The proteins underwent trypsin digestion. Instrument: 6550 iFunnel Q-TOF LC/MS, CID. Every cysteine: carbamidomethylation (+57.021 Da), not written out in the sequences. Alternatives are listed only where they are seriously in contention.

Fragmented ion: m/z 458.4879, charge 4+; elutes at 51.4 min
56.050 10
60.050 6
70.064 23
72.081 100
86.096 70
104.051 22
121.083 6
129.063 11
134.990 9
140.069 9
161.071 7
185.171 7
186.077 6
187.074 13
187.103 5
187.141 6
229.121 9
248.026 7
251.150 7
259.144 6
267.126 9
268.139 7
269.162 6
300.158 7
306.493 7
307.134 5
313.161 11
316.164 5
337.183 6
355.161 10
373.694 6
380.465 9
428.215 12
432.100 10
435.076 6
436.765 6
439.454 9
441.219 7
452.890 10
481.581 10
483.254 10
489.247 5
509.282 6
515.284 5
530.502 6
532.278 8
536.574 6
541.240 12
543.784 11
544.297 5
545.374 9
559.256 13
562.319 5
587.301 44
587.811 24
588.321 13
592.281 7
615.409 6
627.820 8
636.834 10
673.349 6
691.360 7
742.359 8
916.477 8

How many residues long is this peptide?
It has 17 residues.

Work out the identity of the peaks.
y4 562.319, y5 +E 691.360, y7 +PQ 916.477, y8++ +I 515.284, y9++ +G 543.784, y10++ +S 587.301, y11++ +V 636.834, b5 428.215, b6 +M 559.256, y5-H2O 673.349, y5-H2O++ 337.183, b6-H2O 541.240, int HL 251.150, int PQE 355.161, int PQEHLH 742.359, imm P 70.064, imm V 72.081, imm L/I 86.096, imm M 104.051

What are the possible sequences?
AGEIGMVSGIPQEHLHR [very strong]